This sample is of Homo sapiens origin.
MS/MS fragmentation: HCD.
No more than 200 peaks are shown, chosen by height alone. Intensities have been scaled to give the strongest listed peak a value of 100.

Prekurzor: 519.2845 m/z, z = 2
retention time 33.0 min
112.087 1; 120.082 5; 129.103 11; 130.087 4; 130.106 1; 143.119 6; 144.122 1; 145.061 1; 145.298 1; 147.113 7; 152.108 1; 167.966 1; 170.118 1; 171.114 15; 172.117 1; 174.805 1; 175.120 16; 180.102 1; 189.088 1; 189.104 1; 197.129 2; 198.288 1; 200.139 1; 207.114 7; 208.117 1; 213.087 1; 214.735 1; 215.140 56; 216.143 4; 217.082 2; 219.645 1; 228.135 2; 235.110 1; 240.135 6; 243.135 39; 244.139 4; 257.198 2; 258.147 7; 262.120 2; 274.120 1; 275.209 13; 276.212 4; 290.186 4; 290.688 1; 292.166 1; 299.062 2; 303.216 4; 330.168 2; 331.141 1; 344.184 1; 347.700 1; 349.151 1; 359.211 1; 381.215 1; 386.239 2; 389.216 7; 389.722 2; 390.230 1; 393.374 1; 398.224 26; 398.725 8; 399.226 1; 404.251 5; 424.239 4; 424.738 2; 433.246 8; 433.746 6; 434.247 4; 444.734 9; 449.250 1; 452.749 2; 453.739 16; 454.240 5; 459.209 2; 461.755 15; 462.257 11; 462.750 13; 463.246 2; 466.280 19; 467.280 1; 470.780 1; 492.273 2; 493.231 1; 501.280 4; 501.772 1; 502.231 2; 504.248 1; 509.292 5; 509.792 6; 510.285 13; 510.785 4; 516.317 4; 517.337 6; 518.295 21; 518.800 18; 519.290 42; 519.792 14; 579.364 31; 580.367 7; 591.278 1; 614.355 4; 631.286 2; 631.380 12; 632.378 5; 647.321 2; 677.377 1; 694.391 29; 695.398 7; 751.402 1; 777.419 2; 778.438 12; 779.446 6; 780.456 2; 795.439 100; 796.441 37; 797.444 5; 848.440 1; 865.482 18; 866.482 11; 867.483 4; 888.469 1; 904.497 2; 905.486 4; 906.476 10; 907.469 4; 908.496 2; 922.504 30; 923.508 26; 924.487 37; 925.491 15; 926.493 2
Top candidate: LETDLYKR [0.99]
PTMs: none; Elemental formula: C46H76N12O15; Monoisotopic mass: 1036.5553 Da; Explained intensity: 59%; Cleavages seen: 7 of 7; Source protein: DNA repair protein XRCC4 (XRCC4, Q13426); Residues: 172-179; Protein's organism: Homo sapiens; Measured neutral mass: 1036.554 Da
Fragment ions:
175.120  y1
303.216  y2
466.280  y3
579.364  y4
290.186  y4²⁺
694.391  y5
347.700  y5²⁺
795.439  y6
398.224  y6²⁺
924.487  y7
462.750  y7²⁺
243.135  b2
344.184  b3
459.209  b4
449.250  y3-NH3
389.216  y6-H2O²⁺
906.476  y7-H2O
453.739  y7-H2O²⁺
215.140  a2
510.285  precursor-H2O²⁺
519.290  precursor²⁺
189.088  internal-TD-CO
217.082  internal-TD
292.166  internal-YK
330.168  internal-TDL
493.231  internal-TDLY
112.087  Imm-R-NH3
216.143  a2 M+1
244.139  b2 M+1
290.688  y4²⁺ M+1
389.722  y6-H2O²⁺ M+1
398.725  y6²⁺ M+1
399.226  y6²⁺ M+2
454.240  y7-H2O²⁺ M+1
467.280  y3 M+1
510.785  precursor-H2O²⁺ M+1
519.792  precursor²⁺ M+1
580.367  y4 M+1
695.398  y5 M+1
796.441  y6 M+1
797.444  y6 M+2
925.491  y7 M+1
926.493  y7 M+2